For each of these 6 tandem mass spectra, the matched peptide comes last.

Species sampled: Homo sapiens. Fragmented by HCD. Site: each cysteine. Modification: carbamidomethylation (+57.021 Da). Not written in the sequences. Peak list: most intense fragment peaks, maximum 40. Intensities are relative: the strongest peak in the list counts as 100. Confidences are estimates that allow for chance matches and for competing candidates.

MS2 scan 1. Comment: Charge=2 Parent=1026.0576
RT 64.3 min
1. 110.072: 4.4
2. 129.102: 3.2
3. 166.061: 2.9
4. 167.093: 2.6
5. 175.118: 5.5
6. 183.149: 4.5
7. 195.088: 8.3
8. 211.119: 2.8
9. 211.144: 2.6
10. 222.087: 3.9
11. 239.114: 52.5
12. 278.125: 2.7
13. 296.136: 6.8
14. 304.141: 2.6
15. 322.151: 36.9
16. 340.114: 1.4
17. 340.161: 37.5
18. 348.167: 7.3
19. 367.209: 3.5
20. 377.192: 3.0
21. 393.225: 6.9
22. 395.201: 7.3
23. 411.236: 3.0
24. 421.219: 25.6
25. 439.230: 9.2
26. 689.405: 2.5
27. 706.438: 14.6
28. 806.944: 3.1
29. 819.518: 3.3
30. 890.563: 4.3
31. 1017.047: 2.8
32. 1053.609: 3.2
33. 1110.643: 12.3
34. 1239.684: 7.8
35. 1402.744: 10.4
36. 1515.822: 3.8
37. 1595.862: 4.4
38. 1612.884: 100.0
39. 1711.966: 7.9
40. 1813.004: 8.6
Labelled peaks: 110.072 imm(H) | 175.118 y1 | 183.149 internal PI-28 | 211.119 a2 | 211.144 internal PI | 239.114 b2 | 322.151 b3-18 | 340.161 b3 | 411.236 a4 | 421.219 b4-18 | 439.230 b4 | 689.405 y6-17 | 706.438 y6 | 806.944 y14(2+) | 819.518 y7 | 890.563 y8 | 1017.047 precursor-18(2+) | 1053.609 y9 | 1110.643 y10 | 1239.684 y11 | 1402.744 y12 | 1515.822 y13 | 1595.862 y14-17 | 1612.884 y14 | 1711.966 y15 | 1813.004 y16
Leading candidate: THTVPIYEGYALPHAILR, probability 99%
Modified residues: none
Monoisotopic mass: 2050.1000 Da
Precursor error: +0.3 ppm

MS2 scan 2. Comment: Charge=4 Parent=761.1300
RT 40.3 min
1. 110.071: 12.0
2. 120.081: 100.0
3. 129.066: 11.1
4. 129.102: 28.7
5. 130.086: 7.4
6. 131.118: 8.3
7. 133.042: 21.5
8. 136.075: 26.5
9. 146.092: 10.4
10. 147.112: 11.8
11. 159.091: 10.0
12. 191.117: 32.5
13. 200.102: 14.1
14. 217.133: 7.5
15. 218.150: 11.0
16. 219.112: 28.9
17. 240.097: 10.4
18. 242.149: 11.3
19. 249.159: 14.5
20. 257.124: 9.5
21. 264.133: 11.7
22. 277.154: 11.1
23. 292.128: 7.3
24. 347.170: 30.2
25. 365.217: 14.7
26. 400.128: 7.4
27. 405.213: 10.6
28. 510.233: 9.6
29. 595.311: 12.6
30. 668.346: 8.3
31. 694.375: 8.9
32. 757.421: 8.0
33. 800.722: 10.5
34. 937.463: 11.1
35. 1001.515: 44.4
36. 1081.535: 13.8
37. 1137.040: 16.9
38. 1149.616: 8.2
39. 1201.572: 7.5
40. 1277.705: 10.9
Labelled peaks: 110.071 imm(H) | 120.081 imm(F) | 129.102 y1-18 | 130.086 y1-17 | 133.042 imm(C(cam)) | 136.075 imm(Y) | 147.112 y1 | 191.117 a2 | 200.102 internal AQ | 218.150 y2 | 219.112 b2 | 242.149 internal LQ | 249.159 internal YL-28 | 257.124 internal QQ | 264.133 internal QY-28 | 277.154 internal YL | 292.128 internal QY | 347.170 b3 | 365.217 y3 | 405.213 internal QYL | 510.233 b4 | 595.311 y5 | 694.375 y6 | 757.421 y13(2+) | 937.463 y8 | 1001.515 y17(2+) | 1081.535 y18(2+) | 1137.040 y19-17(2+) | 1149.616 y10 | 1277.705 y11
Leading candidate: FAQYLQQCPFEDHVKLVNEVTEFAK with an M+1 precursor, probability 90%
Modified residues: only the fixed ones
Monoisotopic mass: 3039.4800 Da
From protein: Albumin (ALB, P02768)
Residues: 51-75

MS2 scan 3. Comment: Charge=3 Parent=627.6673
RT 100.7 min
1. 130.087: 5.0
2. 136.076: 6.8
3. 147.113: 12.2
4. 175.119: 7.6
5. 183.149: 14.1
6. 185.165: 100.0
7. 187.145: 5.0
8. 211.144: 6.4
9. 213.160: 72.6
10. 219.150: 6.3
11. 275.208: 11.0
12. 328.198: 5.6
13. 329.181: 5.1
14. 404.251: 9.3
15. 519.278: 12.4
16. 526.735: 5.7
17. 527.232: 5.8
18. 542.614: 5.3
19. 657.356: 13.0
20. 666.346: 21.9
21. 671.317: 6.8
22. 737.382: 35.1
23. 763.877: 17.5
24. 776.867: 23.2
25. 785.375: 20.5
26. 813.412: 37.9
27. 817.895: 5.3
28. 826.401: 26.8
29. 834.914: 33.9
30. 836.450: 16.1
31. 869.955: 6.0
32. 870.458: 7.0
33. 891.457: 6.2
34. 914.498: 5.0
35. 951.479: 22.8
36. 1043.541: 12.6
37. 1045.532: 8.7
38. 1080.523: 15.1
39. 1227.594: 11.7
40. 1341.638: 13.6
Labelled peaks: 130.087 y1-17 | 147.113 y1 | 275.208 y2 | 404.251 y3 | 519.278 y4 | 542.614 y14(3+) | 666.346 y5 | 671.317 y11(2+) | 737.382 y6 | 763.877 y13(2+) | 813.412 y14(2+) | 836.450 y7 | 869.955 y15(2+) | 870.458 y15(2+) M+1 | 951.479 y8 | 1045.532 b9 | 1080.523 y9 | 1227.594 y10 | 1341.638 y11
Leading candidate: (carb)-VLVGKNFEDVAFDEKK, probability 99%
Modified residues: carbamylation on the N-terminus
Monoisotopic mass: 1879.9680 Da
Precursor error: +6.4 ppm
From protein: Protein disulfide-isomerase (P4HB, P07237)
Residues: 371-386

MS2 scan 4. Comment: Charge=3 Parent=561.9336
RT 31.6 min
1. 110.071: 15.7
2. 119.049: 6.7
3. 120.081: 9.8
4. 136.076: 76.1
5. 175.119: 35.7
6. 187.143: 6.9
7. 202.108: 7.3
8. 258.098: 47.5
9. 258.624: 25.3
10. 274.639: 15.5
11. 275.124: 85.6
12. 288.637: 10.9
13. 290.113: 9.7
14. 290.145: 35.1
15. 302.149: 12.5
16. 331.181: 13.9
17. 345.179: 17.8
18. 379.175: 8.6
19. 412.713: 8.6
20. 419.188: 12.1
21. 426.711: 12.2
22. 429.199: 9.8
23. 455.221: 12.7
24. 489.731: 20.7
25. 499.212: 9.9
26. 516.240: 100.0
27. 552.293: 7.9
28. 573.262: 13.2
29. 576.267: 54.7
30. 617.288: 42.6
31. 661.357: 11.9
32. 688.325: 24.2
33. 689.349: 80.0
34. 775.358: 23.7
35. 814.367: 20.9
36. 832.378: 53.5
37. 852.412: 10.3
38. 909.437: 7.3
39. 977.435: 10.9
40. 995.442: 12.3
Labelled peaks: 110.071 imm(H) | 120.081 imm(F) | 136.076 imm(Y) | 175.119 y1 | 258.624 y4(2+) | 275.124 b2 | 288.637 b5(2+) | 290.145 y2 | 302.149 internal PGF | 345.179 b6(2+) | 379.175 y7-18(2+) | 419.188 y3 | 426.711 b7(2+) | 429.199 b4 | 455.221 b8(2+) | 489.731 b9-18(2+) | 499.212 y4-17 | 516.240 y4 | 576.267 b5 | 617.288 y5 | 661.357 a6 | 688.325 y6 | 689.349 b6 | 775.358 y7 | 814.367 y8-18 | 832.378 y8 | 852.412 b7 | 909.437 b8 | 977.435 y9-18 | 995.442 y9
Leading candidate: HHPGFLYGSATPEDR, probability 99%
Modified residues: none
Monoisotopic mass: 1682.7801 Da
Precursor error: -0.7 ppm
From protein: Alpha-sarcoglycan (SGCA, Q16586)
Residues: 84-98

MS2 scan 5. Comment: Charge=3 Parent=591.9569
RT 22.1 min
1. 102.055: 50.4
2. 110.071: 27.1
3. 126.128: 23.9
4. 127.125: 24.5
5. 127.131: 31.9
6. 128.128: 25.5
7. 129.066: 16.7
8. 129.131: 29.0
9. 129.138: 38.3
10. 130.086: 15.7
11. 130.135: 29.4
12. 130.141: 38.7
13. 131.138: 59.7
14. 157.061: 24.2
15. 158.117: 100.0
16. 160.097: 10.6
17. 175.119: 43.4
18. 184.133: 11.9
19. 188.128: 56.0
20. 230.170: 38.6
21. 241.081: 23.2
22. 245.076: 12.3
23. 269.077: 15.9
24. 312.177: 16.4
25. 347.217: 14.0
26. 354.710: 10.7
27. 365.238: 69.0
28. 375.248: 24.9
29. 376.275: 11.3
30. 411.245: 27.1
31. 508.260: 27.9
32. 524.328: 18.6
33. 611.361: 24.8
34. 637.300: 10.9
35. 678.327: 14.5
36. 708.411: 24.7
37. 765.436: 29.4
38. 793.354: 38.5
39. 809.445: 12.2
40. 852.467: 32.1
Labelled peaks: 102.055 a1 | 110.071 imm(H) | 175.119 y1 | 312.177 y2 | 354.710 y6(2+) | 411.245 y3 | 524.328 y4 | 611.361 y5 | 708.411 y6 | 765.436 y7 | 852.467 y8
Leading candidate: (ac)-SKQEYDESGPSIVHR, probability 99%
Modified residues: acetylation on the N-terminus
Monoisotopic mass: 1772.8329 Da
Precursor error: +9.0 ppm

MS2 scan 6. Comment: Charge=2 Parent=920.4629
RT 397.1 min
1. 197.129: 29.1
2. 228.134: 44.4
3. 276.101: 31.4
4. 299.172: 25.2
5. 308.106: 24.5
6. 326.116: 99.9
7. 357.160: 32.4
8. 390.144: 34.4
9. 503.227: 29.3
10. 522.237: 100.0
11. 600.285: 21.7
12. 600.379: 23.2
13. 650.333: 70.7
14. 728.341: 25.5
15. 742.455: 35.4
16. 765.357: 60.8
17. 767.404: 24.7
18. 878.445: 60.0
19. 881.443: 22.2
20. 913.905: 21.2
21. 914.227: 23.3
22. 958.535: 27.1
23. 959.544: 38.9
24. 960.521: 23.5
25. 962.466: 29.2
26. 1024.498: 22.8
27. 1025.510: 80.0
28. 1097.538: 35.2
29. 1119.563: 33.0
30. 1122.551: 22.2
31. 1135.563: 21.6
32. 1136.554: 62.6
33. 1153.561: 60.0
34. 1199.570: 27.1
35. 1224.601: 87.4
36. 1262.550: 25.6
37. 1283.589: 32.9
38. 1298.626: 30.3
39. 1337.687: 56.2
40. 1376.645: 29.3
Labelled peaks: 197.129 internal PV | 228.134 b2 | 276.101 internal AGM(ox) | 299.172 b3 | 308.106 y2-18 | 326.116 y2 | 357.160 internal PVC | 390.144 internal NAGM(ox) | 503.227 b5 | 522.237 y4 | 650.333 y5 | 765.357 y6 | 878.445 y7 | 962.466 b9 | 1025.510 y8 | 1135.563 y9-18 | 1136.554 y9-17 | 1153.561 y9 | 1224.601 y10 | 1337.687 y11
Leading candidate: INAGM(ox)LAQFIDKPVCF, probability 99%
Modified residues: oxidation on M5
Monoisotopic mass: 1838.9059 Da
Precursor error: +2.9 ppm
From protein: Replication protein A 14 kDa subunit (RPA3, P35244)
Residues: 12-27